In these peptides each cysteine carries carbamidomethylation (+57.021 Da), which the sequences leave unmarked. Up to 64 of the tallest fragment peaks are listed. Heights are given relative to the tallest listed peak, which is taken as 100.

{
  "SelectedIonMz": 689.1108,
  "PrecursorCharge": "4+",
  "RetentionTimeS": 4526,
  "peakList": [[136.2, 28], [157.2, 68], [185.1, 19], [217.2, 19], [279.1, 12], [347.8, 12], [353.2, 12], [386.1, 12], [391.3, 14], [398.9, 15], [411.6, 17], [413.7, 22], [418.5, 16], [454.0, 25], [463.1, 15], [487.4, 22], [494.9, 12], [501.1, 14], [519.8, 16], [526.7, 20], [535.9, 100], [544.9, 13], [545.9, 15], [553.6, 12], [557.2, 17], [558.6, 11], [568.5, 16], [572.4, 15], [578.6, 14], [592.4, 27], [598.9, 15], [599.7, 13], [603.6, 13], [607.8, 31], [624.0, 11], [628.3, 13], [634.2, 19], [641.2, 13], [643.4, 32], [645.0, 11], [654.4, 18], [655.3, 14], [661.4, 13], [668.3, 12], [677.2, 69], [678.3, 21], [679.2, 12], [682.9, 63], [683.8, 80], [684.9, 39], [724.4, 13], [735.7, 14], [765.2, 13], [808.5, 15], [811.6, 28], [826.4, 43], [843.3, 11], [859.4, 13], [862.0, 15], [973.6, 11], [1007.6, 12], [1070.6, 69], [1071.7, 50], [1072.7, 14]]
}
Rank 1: ALYDTNPSRVPALATLPFGPTAHMGR
ID confidence: 99%
Modifications: none; Formula: C123H193N35O35S; Calculated mass: 2752.4119 Da; Error: +0.8 ppm; Explained intensity: 36%; Backbone bonds with an ion: 9 of 25; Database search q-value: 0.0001; Observed mass: 2752.414 Da; Order not fixed by the main ion series: A1-L2, Y3-D4, T5-P11, L13-A14, G19-R26
Explained peaks: 535.9 is y10(2+) | 1070.6 is y10 | 157.2 is a2 or y1-18 | 1071.7 is y10 13C | 826.4 is y8 | 643.4 is b12(2+) | 607.8 is b11(2+) | 136.2 is imm(Y) | 592.4 is y11(2+) | 487.4 is y9(2+) | 185.1 is b2 | 463.1 is b4 | 735.7 is b14(2+) | 973.6 is y9

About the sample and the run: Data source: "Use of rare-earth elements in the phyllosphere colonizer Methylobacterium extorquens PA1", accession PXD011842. Taxonomy: Methylorubrum extorquens PA1. Conditions of this sample: strain: PA1; material: bacterial cells; setting: in planta (Arabidopsis thaliana phyllosphere). Cleaved with trypsin. Spectra were recorded on Orbitrap Fusion using HCD fragmentation. Fragment masses are of low resolution, good to about 0.5 m/z.